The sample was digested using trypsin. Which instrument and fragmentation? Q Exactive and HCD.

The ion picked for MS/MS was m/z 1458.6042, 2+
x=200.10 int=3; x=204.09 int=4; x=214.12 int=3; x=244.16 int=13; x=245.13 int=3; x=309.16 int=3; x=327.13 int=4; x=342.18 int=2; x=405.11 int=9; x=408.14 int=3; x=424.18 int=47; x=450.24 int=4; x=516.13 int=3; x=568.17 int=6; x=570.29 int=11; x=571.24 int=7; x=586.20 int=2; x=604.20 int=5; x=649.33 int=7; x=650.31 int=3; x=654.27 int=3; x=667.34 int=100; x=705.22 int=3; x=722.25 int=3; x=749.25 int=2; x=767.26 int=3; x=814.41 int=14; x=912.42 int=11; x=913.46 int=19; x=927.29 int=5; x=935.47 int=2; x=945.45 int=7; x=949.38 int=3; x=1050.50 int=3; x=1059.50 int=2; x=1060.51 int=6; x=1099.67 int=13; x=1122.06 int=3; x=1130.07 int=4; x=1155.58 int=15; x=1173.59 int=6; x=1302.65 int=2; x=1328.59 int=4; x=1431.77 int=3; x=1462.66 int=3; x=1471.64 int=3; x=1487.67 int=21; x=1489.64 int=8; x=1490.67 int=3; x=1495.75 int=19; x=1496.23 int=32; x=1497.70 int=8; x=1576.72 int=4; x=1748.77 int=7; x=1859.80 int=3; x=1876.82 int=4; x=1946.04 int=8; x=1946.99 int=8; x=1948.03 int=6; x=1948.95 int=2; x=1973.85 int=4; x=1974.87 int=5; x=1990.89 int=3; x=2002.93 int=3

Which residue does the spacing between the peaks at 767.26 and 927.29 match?
Spacing 160.03 -> cysteine (C) with carbamidomethylation, residue mass 160.03.

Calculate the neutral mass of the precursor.
2915.194 Da, i.e. (m/z − 1.00728) × 2.

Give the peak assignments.
ion	m/z
y2	244.16
y5	570.29
y6	667.34
y7	814.41
y8	945.45
y10	1155.58
y11	1302.65
y13	1576.72
y15	1748.77
y16	1876.82
b2	200.10
b5	604.20
b6	767.26
b7	927.29
y6-H2O	649.33
y6-NH3	650.31
y16-NH3	1859.80
b6-H2O	749.25
internal PPN	309.16
internal PND	327.13
internal PIM	342.18
internal C(cam)DE	405.11
internal DEY	408.14
internal PPND	424.18
internal C(cam)DEY	568.17

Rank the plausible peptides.
AQC(cam)DEYC(cam)IQGDNC(cam)FPIMFPPNDPK, 0.99

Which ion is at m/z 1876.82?
Ion: y16. m/z: 1876.82. Corresponds to the last 16 residues (QGDNCFPIMFPPNDPK), charge 1+.